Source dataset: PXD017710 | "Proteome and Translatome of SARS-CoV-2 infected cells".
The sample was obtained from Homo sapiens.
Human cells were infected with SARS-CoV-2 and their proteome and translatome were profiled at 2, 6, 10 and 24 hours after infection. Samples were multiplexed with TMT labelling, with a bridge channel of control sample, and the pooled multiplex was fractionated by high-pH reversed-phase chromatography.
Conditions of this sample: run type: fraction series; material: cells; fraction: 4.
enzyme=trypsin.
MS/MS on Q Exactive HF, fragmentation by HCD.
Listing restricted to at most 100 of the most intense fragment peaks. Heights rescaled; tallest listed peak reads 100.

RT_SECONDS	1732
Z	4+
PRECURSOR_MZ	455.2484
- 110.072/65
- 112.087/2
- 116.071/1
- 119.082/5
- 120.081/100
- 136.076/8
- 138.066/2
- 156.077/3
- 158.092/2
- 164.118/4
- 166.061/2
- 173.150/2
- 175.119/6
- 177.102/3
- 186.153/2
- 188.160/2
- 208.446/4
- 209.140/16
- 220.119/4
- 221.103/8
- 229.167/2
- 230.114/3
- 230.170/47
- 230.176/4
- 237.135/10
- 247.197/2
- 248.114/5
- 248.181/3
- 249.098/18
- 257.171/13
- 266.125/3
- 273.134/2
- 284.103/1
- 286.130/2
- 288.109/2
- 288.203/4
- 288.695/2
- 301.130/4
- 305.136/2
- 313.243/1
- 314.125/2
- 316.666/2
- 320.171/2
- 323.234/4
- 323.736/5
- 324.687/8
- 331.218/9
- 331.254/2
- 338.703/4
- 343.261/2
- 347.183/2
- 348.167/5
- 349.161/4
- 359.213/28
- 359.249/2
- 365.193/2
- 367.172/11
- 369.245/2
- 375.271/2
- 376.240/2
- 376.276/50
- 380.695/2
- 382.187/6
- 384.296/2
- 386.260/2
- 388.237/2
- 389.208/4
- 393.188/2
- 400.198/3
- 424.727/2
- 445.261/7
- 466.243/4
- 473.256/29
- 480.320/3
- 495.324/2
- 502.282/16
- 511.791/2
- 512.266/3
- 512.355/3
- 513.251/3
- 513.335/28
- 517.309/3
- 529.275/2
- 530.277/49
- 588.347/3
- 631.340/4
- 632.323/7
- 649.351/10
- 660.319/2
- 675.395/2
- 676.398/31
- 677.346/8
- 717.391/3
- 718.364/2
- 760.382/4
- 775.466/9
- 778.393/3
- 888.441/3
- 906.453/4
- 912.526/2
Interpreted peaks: 110.07 (immonium H), 120.08 (immonium F), 136.08 (immonium Y), 209.14 (internal HV-CO), 230.11 (internal TQ), 230.17 (whole tag), 237.14 (internal HV), 257.17 (y2++), 266.13 (internal QH), 273.13 (internal YH-CO), 301.13 (internal YH), 331.22 (a1), 338.70 (y3++), 349.16 (internal TQH-H2O), 359.21 (b1), 359.25 (y1-NH3), 365.19 (internal QHV), 367.17 (internal TQH), 376.28 (y1), 388.24 (y4++), 400.20 (internal HVY), 445.26 (a2), 466.24 (internal TQHV), 473.26 (b2), 495.32 (y2-H2O), 502.28 (a3), 512.27 (b3-H2O), 513.25 (b3-NH3), 513.34 (y2), 530.28 (b3), 649.35 (a4), 660.32 (b4-NH3), 676.40 (y3), 677.35 (b4), 760.38 (b5-H2O), 775.47 (y4), 778.39 (b5), 888.44 (b6-H2O), 906.45 (b6), 912.53 (y5)
Putative peptide: (tmt)-ENGFTQHVYHK(tmt) (99%)
Modified residues: a TMT 6/10/11-plex tag on the N-terminus and a TMT 6/10/11-plex tag on K11
Precursor mass error: +1.0 ppm
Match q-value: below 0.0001
Taxon: Homo sapiens
Residues whose order the peaks leave open: none